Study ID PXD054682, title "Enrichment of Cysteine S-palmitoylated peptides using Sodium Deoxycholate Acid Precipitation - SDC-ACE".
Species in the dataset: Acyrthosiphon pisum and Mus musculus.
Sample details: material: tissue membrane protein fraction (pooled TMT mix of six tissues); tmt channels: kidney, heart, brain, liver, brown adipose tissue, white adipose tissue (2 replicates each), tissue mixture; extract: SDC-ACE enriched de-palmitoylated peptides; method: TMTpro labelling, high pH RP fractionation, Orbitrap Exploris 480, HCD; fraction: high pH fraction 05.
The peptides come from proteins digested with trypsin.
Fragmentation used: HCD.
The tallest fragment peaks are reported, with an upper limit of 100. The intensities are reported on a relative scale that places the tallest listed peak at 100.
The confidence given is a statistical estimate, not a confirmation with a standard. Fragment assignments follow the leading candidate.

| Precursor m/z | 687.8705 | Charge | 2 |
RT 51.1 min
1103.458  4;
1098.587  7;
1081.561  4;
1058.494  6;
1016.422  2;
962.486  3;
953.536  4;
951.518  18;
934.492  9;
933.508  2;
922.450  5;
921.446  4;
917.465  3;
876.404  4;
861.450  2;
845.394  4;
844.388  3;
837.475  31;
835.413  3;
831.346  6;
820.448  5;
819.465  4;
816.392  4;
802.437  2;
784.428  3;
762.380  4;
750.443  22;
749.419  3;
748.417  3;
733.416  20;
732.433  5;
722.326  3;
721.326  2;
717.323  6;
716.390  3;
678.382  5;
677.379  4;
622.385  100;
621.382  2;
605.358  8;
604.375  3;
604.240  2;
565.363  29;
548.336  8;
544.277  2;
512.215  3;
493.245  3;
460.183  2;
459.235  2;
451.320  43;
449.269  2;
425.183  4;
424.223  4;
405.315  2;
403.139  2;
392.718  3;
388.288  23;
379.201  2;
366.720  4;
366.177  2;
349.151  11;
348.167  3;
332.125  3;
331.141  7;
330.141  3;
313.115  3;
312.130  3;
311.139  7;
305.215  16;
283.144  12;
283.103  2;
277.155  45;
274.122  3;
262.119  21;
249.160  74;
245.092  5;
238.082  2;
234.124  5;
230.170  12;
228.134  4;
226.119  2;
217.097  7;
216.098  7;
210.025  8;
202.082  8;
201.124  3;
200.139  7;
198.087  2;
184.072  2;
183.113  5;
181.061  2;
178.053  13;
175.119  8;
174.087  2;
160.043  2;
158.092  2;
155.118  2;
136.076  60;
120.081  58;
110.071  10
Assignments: 451.320 y1 +K[TMTpro], 565.363 y2 +N, 622.385 y3 +G, 750.443 y4 +Q, 837.475 y5 +S, 951.518 y6 +N, 1098.587 y7 +F, 277.155 b2 +LY, 424.223 b3 +F, 548.336 y2-NH3, 604.375 y3-H2O, 605.358 y3-NH3, 732.433 y4-H2O, 733.416 y4-NH3, 819.465 y5-H2O, 820.448 y5-NH3, 933.508 y6-H2O, 934.492 y6-NH3, 1081.561 y7-NH3, 249.160 a2, 174.087 internal NS-CO, 184.072 internal NS-H2O, 198.087 internal SQ-H2O, 202.082 internal NS, 216.098 internal SQ, 234.124 internal FN-CO, 262.119 internal FN, 283.144 internal YF-CO, 311.139 internal YF, 312.130 internal NSQ-H2O, 330.141 internal NSQ, 331.141 internal FNS-H2O, 349.151 internal FNS, 425.183 internal YFN, 512.215 internal YFNS, 120.081 immonium F, 136.076 immonium Y, 305.215 tag ion
Plausible peptides:
1. LYFNSQGNK[TMTpro]: confident
Formula: C56[13C]7H96N14[15N]2O18 | Precursor error: +0.0 ppm | Share of listed intensity explained: 72% | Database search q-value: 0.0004 | Protein match: DmX-like protein 2 (Dmxl2, Q8BPN8) | Order not shown by the fragments: L1-Y2